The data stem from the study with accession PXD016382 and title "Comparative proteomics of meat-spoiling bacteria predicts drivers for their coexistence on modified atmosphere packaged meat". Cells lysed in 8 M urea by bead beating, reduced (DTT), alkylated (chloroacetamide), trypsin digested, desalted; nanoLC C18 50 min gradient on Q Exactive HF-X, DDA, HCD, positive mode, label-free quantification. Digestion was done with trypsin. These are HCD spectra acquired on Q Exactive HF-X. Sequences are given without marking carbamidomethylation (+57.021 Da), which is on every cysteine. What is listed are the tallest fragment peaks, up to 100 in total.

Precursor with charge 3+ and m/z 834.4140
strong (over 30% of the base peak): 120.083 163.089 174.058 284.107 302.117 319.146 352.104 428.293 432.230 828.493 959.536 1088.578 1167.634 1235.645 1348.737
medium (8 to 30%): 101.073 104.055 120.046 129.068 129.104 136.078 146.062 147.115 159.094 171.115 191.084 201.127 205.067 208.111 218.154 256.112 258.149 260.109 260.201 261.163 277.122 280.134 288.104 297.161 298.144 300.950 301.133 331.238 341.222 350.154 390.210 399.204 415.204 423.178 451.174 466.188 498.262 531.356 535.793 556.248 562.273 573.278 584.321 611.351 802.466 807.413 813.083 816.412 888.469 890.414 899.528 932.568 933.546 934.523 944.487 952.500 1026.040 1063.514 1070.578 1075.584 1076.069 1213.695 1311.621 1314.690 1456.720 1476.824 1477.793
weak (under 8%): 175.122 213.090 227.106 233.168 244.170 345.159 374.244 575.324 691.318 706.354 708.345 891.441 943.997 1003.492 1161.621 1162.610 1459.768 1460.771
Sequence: M[Oxidation]GM[Oxidation]VFQSFNLFPHMTVVENLK
Est. probability: 0.99
Other possibilities: none found
PTMs: oxidation on M1 and oxidation on M3 | Intensity explained: 22% | Bond coverage: 11 of 20 | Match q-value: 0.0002 | From protein: Amino acid ABC transporter ATP-binding protein (RAK27_05965, A0AAW9K379) | Residues: 80-100 | Species: Carnobacterium maltaromaticum | Precursor neutral mass: 2500.220 Da | Residues whose order the peaks leave open: M1-G2, S7-L10, H13-E18
Explained peaks: y10 (1167.634), F immonium (120.083), b3 (352.104), y17^2 (1026.040), y1 (147.115), y10^2 (584.321), y1-18 (129.104), b2 (205.067), b3-64 (288.104), y15^2 (888.469), b4 (451.174), a4 (423.178), y11 (1314.690), y9 (1070.578), p-64^3 (813.083), M immonium (104.055), Q immonium (101.073), y16^2 (952.500), y9^2 (535.793), y2 (260.201), y16-17^2 (943.997), y3 (374.244)